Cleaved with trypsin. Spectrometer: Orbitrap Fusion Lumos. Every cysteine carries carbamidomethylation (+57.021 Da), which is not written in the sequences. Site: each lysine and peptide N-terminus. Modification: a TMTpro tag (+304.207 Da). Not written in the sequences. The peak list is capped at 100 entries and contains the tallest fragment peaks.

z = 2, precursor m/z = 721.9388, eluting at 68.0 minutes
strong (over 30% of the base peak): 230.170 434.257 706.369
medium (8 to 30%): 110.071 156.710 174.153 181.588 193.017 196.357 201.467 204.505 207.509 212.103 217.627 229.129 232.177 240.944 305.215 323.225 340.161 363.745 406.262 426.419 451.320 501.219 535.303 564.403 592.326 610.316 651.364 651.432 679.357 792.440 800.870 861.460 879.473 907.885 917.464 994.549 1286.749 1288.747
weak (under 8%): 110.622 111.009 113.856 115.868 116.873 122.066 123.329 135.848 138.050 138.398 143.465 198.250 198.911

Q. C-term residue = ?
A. Lysine [K].

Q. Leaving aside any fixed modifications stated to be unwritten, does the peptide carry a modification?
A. No modifications to list.

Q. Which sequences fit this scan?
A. ETGSLSLK
Est. probability: 99%

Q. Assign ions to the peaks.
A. 305.215 -> cleaved tag, 406.262 -> a_1, 434.257 -> b_1, 451.320 -> y_1, 535.303 -> b_2, 564.403 -> y_2, 592.326 -> b_3, 651.364 -> a_4, 651.432 -> y_3, 679.357 -> b_4, 792.440 -> b_5, 861.460 -> b_6-H2O, 879.473 -> b_6

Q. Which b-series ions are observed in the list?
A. b1, b2, b3, b4, b5 and b6.

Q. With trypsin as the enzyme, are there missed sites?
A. None were missed.